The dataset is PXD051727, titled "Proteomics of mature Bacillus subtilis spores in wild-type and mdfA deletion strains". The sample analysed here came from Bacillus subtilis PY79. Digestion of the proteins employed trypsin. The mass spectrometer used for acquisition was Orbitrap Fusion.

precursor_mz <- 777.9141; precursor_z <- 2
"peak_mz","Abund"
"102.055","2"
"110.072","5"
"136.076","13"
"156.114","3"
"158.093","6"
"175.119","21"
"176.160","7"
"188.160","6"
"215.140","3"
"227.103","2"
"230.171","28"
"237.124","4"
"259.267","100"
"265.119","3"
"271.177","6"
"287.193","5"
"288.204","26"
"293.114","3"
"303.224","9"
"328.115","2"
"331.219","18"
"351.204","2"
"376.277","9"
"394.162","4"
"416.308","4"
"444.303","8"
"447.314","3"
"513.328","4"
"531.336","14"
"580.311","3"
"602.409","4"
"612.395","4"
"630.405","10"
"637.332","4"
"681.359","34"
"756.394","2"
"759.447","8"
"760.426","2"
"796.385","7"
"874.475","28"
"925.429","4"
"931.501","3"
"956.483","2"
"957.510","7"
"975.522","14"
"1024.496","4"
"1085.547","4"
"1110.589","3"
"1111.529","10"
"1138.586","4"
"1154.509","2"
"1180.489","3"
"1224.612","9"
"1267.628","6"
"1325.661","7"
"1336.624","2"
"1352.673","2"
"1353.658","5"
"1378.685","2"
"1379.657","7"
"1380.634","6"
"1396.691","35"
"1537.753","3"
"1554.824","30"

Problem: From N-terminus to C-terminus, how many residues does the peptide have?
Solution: Residues: 11.

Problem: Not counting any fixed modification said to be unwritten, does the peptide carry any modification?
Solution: Yes. The peptide carries the following: a TMT 6/10/11-plex tag on the N-terminus.

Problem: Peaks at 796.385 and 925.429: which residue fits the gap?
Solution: Here the gap is 129.044, a match for glutamate (E) with its residue mass of 129.043.

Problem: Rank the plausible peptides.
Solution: {"[+229.1629]-TISVEDTYEIR": "firm"}

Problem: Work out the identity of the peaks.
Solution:
| m/z | ion |
|---|---|
| 102.055 | imm E |
| 136.076 | imm Y |
| 158.093 | y1-NH3 |
| 175.119 | y1 |
| 230.171 | intact tag |
| 237.124 | internal-TY-CO |
| 265.119 | internal-TY |
| 271.177 | y2-NH3 |
| 288.204 | y2 |
| 293.114 | internal-YE |
| 303.224 | a1 |
| 331.219 | b1 |
| 394.162 | internal-TYE |
| 416.308 | a2 |
| 444.303 | b2 |
| 513.328 | b3-H2O |
| 531.336 | b3 |
| 580.311 | y4 |
| 602.409 | a4 |
| 612.395 | b4-H2O |
| 630.405 | b4 |
| 681.359 | y5 |
| 759.447 | b5 |
| 796.385 | y6 |
| 874.475 | b6 |
| 925.429 | y7 |
| 957.510 | b7-H2O |
| 975.522 | b7 |
| 1024.496 | y8 |
| 1110.589 | a8 |
| 1111.529 | y9 |
| 1138.586 | b8 |
| 1224.612 | y10 |
| 1267.628 | b9 |
| 1554.824 | prec |

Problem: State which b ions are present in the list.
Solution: b1, b2, b3, b4, b5, b6, b7, b8 and b9.

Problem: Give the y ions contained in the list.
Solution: y1, y2, y4, y5, y6, y7, y8, y9 and y10.